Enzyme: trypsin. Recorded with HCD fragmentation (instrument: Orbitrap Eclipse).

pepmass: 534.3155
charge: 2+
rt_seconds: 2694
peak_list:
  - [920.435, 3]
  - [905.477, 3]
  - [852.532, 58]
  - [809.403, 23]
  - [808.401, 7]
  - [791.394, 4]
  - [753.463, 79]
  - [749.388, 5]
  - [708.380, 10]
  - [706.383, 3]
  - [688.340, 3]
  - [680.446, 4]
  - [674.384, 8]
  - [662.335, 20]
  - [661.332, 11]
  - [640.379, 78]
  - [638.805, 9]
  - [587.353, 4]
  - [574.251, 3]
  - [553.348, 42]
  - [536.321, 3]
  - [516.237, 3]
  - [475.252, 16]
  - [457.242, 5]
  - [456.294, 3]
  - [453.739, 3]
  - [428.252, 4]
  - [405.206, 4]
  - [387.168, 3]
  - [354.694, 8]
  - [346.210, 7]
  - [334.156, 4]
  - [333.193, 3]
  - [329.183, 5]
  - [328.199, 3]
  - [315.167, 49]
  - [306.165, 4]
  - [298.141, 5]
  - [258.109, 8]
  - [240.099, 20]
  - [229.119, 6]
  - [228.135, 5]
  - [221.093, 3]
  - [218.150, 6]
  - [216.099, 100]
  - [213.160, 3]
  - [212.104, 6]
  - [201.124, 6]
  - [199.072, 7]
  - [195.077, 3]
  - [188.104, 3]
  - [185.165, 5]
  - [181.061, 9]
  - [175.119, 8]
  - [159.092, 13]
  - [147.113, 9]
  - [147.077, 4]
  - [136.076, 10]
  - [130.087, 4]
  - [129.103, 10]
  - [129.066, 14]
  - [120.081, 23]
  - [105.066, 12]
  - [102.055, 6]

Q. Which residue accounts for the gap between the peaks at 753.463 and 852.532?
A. They sit 99.069 apart, and that matches valine (V) (residue mass 99.068).

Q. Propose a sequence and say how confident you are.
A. SQVISPPLAR
Match confidence: almost certain
Alternatives: -

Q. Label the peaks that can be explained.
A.
  175.12 y1
  456.29 y4
  553.35 y5
  640.38 y6
  753.46 y7
  852.53 y8
  216.10 b2
  315.17 b3
  428.25 b4
  536.32 y5-NH3
  199.07 b2-NH3
  298.14 b3-NH3
  188.10 a2
  185.17 VI-CO internal
  201.12 IS internal
  213.16 VI internal
  228.14 QV internal
Probable co-eluting peptide: EQFWEQAK [z=2] - y1 147.11, y2 218.15, b2 258.11, y3 346.21, y4 475.25, y5 661.33, y6 808.40